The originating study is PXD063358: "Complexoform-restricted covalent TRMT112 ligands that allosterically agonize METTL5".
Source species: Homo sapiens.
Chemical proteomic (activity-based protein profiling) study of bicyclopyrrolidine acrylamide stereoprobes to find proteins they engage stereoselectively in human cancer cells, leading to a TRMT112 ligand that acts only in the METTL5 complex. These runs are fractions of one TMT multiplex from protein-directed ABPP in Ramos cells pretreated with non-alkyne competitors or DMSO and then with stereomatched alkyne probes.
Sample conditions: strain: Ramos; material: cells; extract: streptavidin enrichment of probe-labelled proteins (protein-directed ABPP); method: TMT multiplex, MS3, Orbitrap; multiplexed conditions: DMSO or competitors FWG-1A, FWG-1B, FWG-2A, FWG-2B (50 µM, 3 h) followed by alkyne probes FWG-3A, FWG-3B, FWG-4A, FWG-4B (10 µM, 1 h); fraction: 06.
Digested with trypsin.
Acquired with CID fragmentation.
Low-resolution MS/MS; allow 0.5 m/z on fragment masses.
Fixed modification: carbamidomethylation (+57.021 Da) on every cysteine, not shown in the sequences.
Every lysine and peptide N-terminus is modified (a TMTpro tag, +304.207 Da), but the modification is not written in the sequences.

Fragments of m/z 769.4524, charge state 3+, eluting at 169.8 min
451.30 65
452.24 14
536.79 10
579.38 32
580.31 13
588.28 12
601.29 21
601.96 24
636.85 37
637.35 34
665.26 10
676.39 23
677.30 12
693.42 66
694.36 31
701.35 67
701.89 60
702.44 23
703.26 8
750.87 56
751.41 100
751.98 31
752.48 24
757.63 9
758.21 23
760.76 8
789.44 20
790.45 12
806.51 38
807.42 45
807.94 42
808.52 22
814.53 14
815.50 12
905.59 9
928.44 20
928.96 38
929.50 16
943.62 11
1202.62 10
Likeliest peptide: LVALLEEEAEVINQK (99%)
Modifications: only the fixed ones; Calculated mass: 2305.3390 Da; Precursor error: -1.6 ppm; Matched intensity: 62%; Bond coverage: 11 of 14; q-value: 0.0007; From protein: Bcl-2-like protein 12 (BCL2L12, Q9HB09); Protein positions: 129-143; Taxon: Homo sapiens; Observed mass: 2305.335 Da
Assignments: 451.30 (y1), 452.24 (y1 13C), 536.79 (b7(2+)), 579.38 (y2), 580.31 (y2 13C), 588.28 (b3), 601.29 (b8(2+)), 636.85 (b9(2+)), 676.39 (y3-NH3), 677.30 (y3-NH3 13C), 693.42 (y3), 694.36 (y3 13C), 701.35 (b10(2+)), 751.41 (b11(2+)), 789.44 (y4-NH3), 790.45 (y4-NH3 13C), 806.51 (y4), 807.42 (b12(2+)), 814.53 (b5), 905.59 (y5), 928.96 (b14(2+)), 943.62 (b6)